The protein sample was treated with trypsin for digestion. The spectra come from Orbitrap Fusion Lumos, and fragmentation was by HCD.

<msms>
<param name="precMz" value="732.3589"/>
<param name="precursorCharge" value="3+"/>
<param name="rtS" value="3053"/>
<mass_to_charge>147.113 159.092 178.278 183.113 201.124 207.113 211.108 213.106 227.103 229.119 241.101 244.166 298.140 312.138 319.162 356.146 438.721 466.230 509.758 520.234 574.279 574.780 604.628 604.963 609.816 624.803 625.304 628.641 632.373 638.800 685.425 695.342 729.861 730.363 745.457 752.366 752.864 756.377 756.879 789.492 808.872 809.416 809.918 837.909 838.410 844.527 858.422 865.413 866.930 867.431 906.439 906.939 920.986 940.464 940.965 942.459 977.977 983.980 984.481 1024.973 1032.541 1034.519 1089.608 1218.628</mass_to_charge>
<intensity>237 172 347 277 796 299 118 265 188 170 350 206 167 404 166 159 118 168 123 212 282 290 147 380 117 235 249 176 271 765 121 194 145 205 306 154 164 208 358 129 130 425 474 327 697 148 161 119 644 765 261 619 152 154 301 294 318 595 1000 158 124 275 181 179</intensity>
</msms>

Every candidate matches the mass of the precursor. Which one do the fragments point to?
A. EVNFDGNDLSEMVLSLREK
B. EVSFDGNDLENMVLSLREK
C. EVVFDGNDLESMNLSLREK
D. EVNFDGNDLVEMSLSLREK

Option B. b and y ion matches: 7 for A, 10 for B, 6 for C and 6 for D.

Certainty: very strong, 99%
Fragment matches:
147.113,y1
201.124,a2
211.108,b2-H2O
229.119,b2
298.140,b3-H2O
632.373,y5
745.457,y6
809.416,y14 2+
809.918,y14 2+ isotope
844.527,y7
858.422,y15-NH3 2+
866.930,y15 2+
867.431,y15 2+ isotope
940.464,y16 2+
940.965,y16 2+ isotope
983.980,y17 2+
984.481,y17 2+ isotope
1089.608,y9